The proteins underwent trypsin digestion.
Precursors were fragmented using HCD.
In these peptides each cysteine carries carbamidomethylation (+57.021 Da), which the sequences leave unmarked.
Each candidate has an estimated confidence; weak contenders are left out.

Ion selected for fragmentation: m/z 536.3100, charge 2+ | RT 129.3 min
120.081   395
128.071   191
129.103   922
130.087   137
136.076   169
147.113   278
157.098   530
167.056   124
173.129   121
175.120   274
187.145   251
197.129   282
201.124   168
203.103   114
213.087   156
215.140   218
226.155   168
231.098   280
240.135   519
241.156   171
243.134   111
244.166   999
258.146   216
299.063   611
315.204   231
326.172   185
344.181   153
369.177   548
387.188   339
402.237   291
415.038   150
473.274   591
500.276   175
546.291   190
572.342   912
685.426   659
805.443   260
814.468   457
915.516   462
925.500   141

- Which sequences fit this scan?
  [+43.0058]-LTEIVASAPK
Confidence in the match: 90%

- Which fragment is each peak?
  147.113 (y1); 244.166 (y2); 315.204 (y3); 402.237 (y4); 473.274 (y5); 572.342 (y6); 685.426 (y7); 814.468 (y8); 915.516 (y9); 157.098 (b1); 258.146 (b2); 387.188 (b3); 500.276 (b4); 925.500 (b9); 130.087 (y1-NH3); 226.155 (y2-H2O); 240.135 (b2-H2O); 369.177 (b3-H2O); 129.103 (a1); 203.103 (TE-CO internal); 213.087 (TE-H2O internal); 215.140 (EI-CO internal); 231.098 (TE internal); 243.134 (EI internal); 326.172 (TEI-H2O internal); 344.181 (TEI internal)

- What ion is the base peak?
  The peak at m/z 244.166 is y2: the last 2 residues (PK), charge 1+.

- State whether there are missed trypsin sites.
  There are none.

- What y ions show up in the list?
  y1, y2, y3, y4, y5, y6, y7, y8 and y9.

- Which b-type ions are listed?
  b1, b2, b3, b4 and b9.